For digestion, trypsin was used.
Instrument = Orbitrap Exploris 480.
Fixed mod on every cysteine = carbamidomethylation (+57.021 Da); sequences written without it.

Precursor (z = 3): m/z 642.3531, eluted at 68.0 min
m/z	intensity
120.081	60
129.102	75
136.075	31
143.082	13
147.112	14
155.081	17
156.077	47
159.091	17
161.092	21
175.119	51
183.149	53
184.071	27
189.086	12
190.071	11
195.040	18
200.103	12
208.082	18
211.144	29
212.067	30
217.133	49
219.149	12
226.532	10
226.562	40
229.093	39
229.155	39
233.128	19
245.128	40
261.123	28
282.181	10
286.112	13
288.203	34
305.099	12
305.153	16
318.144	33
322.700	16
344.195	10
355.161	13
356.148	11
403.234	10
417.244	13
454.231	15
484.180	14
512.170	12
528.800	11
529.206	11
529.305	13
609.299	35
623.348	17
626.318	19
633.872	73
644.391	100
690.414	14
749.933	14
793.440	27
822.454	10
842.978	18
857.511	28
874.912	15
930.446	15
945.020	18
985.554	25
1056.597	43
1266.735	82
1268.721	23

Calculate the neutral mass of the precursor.
1924.037 Da, i.e. (m/z − 1.00728) × 3.

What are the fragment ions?
175.119 = y1 +R | 644.391 = y5 | 322.700 = y5^2+ | 857.511 = y7 +NV | 985.554 = y8 +Q | 1056.597 = y9 +A | 528.800 = y9^2+ | 1266.735 = y11 +PI | 633.872 = y11^2+ | 690.414 = y12^2+ +I | 229.093 = b2 +NN | 286.112 = b3 +G | 212.067 = b2-NH3 | 529.206 = b5-NH3 | 282.181 = int PIA | 318.144 = int GPY | 623.348 = int PIAQNV | 136.075 = imm Y | 529.305 = y9^2+ isotope

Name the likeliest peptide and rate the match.
NNGPYIPIAQNVPIMKR
Reliability: 99%
Other contenders: none